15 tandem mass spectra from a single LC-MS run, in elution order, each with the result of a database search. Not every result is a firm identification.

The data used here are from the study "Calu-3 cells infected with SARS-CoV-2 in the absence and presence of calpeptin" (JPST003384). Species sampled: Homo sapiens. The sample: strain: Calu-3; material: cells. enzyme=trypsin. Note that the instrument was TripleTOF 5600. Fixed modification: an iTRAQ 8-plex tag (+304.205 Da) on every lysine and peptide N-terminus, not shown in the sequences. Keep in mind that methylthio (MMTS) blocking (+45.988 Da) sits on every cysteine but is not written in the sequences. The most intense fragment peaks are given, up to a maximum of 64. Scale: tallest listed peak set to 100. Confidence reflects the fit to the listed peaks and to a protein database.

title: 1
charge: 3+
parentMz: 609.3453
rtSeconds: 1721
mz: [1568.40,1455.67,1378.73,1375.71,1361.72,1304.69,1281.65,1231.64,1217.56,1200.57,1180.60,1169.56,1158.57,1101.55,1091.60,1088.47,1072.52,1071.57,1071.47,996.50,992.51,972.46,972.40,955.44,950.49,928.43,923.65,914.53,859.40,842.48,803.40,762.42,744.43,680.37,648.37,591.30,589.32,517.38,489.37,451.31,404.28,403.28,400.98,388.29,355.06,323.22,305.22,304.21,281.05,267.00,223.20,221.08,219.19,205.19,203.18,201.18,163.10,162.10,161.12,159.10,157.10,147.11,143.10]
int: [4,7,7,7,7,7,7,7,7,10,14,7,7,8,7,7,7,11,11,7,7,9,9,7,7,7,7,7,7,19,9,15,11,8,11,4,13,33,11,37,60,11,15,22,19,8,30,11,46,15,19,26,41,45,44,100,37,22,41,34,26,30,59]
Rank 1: no reliable match

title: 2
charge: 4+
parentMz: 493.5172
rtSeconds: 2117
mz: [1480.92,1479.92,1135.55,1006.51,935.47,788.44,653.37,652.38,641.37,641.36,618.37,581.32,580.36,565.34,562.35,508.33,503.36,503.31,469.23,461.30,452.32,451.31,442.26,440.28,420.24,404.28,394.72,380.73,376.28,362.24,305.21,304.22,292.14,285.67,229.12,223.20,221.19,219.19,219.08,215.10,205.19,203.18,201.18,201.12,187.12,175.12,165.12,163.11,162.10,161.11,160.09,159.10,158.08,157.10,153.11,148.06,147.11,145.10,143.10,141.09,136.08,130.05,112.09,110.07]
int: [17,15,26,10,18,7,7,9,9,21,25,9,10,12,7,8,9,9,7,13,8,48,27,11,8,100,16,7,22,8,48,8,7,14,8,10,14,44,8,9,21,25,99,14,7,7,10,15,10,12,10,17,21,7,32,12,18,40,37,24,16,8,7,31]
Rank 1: HQAFM[Oxidation]AELASNK - 90%
Peak labels: imm H at 110.07, b1 at 442.26, b7 at 1135.55, b5 at 935.47, b4(2+) at 394.72, b2(2+) at 285.67, b6 at 1006.51, b3 at 641.37, y3 at 652.38, b4 at 788.44

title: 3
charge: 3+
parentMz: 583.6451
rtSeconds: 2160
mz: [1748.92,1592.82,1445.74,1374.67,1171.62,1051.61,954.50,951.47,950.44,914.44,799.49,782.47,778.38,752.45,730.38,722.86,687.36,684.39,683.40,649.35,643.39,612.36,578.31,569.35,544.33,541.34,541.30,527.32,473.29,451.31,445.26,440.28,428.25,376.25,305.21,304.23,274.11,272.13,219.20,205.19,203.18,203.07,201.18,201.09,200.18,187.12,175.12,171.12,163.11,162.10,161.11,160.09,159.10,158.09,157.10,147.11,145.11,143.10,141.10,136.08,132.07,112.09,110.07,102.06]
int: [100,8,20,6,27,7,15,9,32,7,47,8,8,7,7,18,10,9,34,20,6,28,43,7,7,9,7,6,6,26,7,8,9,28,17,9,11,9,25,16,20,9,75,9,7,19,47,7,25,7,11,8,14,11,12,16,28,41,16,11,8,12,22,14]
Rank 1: ASDAEGDVAALNRR - 99%
Peak labels: prec at 1748.92, y7 at 799.49, y1 at 175.12, b3 at 578.31, y6-NH3 at 683.40, b7 at 950.44, b1 at 376.25, y5-NH3 at 612.36, y11 at 1171.62, b4 at 649.35, y9-NH3 at 954.50, imm E at 102.06, imm R-NH3 at 112.09, b5 at 778.38, y7-NH3 at 782.47, y3 at 445.26

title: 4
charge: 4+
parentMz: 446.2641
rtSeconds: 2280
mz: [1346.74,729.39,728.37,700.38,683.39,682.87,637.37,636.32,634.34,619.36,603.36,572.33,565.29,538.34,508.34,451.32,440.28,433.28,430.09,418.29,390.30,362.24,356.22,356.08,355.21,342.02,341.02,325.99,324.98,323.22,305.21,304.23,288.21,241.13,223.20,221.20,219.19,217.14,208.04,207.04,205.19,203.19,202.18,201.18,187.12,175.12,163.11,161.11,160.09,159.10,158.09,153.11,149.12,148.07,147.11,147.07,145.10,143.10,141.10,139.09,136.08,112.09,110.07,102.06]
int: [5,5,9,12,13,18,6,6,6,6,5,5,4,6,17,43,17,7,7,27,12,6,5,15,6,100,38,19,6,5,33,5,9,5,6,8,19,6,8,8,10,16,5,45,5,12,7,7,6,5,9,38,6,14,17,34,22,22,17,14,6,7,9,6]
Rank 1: IPTRPFEEGK - 99%
Peak labels: y1 at 451.32, intact tag at 305.21, b1 at 418.29, y9(2+) at 682.87, y2 at 508.34, a1 at 390.30, imm E at 102.06, y3-H2O at 619.36, y8(2+) at 634.34, y3 at 637.37, y9-H2O at 1346.74

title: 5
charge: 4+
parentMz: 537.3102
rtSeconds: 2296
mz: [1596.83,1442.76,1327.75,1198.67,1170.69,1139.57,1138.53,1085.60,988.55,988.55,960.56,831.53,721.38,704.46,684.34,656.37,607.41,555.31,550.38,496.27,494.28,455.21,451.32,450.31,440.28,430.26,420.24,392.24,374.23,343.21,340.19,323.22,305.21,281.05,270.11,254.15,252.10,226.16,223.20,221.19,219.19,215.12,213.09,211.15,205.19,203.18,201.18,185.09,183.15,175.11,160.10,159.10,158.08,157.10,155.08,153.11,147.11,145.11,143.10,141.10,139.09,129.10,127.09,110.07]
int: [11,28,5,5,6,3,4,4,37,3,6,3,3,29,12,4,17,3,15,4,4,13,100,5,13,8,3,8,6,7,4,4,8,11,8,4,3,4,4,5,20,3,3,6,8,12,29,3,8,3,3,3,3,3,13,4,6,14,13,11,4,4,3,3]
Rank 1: no reliable match

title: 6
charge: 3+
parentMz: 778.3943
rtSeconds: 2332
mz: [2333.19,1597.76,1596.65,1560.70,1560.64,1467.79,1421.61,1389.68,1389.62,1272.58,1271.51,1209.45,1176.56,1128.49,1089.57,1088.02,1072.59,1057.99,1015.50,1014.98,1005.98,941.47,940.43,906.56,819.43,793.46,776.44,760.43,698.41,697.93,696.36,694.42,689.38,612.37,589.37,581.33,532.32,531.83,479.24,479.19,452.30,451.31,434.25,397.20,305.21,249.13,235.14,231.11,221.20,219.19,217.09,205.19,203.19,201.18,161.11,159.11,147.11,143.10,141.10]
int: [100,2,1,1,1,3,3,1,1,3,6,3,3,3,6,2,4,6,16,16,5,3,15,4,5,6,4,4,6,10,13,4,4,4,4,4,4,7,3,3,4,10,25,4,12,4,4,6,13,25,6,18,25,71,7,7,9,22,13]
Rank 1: EFDEDSEDRLVNEK - 90%
Peak labels: prec at 2333.19, b5 at 940.43, b3 at 696.36, y1 at 451.31, y6(2+) at 531.83, b8 at 1271.51, y11(2+) at 819.43, b2 at 581.33, y3 at 694.42, y4-NH3 at 776.44, y5 at 906.56, y13-H2O(2+) at 941.47

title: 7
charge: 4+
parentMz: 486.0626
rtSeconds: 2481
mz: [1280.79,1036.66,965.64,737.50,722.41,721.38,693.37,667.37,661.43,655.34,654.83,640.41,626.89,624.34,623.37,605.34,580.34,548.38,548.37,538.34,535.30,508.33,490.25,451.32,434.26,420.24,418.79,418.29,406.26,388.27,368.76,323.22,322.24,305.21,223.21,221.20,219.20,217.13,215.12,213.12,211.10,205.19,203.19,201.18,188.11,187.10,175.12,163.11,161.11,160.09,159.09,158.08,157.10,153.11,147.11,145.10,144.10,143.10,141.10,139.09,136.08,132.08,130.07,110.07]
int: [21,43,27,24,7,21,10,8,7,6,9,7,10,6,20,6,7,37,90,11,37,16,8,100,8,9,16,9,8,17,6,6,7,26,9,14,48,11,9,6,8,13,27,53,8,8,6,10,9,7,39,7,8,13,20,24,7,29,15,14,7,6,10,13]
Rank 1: KVEAPFIPK - 99%
Peak labels: y1 at 451.32, b4 at 1036.66, y2 at 548.38, b3 at 965.64, intact tag at 305.21, b1 at 737.50, b6 at 1280.79, b2(2+) at 418.79

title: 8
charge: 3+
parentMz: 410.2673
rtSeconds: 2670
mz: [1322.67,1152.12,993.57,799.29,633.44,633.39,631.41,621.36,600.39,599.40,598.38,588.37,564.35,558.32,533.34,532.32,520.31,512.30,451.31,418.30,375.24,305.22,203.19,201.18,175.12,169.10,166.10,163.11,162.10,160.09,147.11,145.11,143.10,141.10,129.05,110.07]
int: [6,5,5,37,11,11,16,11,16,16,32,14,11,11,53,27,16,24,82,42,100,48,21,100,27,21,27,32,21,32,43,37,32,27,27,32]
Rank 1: unidentified

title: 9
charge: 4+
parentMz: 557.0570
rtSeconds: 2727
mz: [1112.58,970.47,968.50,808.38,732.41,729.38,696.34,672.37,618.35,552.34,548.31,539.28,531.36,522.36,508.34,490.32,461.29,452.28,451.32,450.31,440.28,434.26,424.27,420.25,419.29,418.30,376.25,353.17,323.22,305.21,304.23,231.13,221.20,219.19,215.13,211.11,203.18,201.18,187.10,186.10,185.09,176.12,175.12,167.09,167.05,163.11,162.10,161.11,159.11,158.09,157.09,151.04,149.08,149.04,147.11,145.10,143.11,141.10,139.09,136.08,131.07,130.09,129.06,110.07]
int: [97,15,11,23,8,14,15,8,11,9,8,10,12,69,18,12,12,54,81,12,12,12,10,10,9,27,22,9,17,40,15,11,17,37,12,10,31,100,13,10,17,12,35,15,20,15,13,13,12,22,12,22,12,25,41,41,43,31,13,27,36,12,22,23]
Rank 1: FPSLLTHNENM[Oxidation]VAK - 90%
Peak labels: y1 at 451.32, y2 at 522.36, b1 at 452.28, imm H at 110.07, b10(2+) at 729.38, b3-H2O at 618.35, b9(2+) at 672.37

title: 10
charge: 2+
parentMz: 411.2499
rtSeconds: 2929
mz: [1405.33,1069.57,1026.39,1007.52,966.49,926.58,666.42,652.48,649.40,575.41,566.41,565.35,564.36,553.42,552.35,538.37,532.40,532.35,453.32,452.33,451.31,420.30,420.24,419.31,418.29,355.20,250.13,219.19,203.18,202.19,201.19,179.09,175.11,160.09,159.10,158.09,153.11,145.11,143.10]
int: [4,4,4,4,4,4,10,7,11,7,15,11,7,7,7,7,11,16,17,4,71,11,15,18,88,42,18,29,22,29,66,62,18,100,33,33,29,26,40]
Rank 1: none found

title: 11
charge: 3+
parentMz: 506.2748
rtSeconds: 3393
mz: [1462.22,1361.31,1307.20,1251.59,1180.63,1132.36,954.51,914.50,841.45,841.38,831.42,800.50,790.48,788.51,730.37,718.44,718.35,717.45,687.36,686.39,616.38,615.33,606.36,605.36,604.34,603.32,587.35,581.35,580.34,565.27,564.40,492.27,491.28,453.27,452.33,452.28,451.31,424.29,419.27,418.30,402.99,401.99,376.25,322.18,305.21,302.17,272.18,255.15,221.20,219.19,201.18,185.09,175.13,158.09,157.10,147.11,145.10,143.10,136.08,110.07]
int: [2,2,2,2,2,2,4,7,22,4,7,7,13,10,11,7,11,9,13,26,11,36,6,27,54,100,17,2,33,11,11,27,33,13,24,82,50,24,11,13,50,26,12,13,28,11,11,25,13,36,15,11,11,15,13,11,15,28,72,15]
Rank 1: FYALDPSFPR - 90%
Peak labels: y5 at 603.32, b1 at 452.28, imm Y at 136.08, b3 at 686.39, y2-NH3 at 255.15, a1 at 424.29, a2 at 587.35, y5(2+) at 302.17, y6 at 718.35, y7 at 831.42, b5 at 914.50

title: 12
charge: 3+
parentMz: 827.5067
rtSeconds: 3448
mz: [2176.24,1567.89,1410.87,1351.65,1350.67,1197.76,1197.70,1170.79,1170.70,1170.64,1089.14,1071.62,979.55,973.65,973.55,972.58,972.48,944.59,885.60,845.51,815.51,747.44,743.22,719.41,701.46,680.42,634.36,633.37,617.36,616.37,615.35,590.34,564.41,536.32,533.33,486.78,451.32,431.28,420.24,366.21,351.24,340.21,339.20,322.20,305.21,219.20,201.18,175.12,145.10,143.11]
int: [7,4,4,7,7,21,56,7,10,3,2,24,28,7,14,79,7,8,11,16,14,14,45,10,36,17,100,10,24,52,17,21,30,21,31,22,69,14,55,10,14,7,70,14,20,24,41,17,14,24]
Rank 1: DITPLQVVLPNTALHLK - 99%
Peak labels: b3 at 634.36, b6 at 972.58, internal-PLQ at 339.20, y1 at 451.32, y8 at 1197.70, b1 at 420.24, b3-H2O at 616.37, y3 at 701.46, b2 at 533.33, y2 at 564.41, b7 at 1071.62, y3(2+) at 351.24, y5 at 885.60, b8 at 1170.70

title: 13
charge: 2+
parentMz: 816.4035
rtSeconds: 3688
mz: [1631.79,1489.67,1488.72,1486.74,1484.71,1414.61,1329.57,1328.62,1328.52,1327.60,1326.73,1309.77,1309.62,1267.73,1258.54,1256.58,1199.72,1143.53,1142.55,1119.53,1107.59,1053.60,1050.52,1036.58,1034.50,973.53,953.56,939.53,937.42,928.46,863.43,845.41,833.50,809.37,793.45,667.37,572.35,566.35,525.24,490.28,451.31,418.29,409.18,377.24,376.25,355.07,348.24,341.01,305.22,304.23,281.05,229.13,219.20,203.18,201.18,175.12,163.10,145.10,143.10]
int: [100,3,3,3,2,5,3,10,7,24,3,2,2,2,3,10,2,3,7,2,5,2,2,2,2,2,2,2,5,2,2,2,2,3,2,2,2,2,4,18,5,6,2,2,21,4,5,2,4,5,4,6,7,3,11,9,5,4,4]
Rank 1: ACGLNFADLMAR - 90%
Peak labels: prec at 1631.79, b1 at 376.25, y4 at 490.28, y11 at 1256.58, y1 at 175.12, b8 at 1142.55, y2-NH3 at 229.13, b2 at 525.24, y9 at 1050.52

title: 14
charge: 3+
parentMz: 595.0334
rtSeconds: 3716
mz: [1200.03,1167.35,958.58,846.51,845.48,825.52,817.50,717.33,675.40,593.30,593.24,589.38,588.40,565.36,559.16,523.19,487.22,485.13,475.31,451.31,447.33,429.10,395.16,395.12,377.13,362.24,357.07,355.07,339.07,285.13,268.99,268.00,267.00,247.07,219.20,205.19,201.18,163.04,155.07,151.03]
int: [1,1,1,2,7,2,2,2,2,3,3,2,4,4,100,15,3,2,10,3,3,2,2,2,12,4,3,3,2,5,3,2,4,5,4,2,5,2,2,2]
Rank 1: GILQELFLNK - 90%
Peak labels: b2 at 475.31, b3 at 588.40, y2 at 565.36, b1 at 362.24, a2 at 447.33, y4 at 825.52, b6 at 958.58

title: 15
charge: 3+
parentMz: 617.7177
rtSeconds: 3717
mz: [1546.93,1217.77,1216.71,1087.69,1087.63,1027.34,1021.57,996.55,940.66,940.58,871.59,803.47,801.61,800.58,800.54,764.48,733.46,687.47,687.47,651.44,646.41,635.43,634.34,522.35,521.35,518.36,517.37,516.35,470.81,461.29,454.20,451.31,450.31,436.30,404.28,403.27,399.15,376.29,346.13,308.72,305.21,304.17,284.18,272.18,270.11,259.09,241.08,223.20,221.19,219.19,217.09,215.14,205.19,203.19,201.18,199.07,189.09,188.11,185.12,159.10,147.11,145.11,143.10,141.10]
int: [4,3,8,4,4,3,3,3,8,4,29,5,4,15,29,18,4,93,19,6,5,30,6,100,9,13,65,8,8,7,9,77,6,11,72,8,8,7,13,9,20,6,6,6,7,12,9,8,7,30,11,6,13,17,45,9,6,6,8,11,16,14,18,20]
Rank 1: VLVALASEELAK - 99%
Peak labels: y2 at 522.35, b4 at 687.47, y1 at 451.31, b1 at 404.28, b2 at 517.37, y3 at 635.43, b6 at 871.59, b5 at 800.54, y4 at 764.48, internal-EE at 259.09, internal-EE-H2O at 241.08, b9 at 1216.71, a1 at 376.29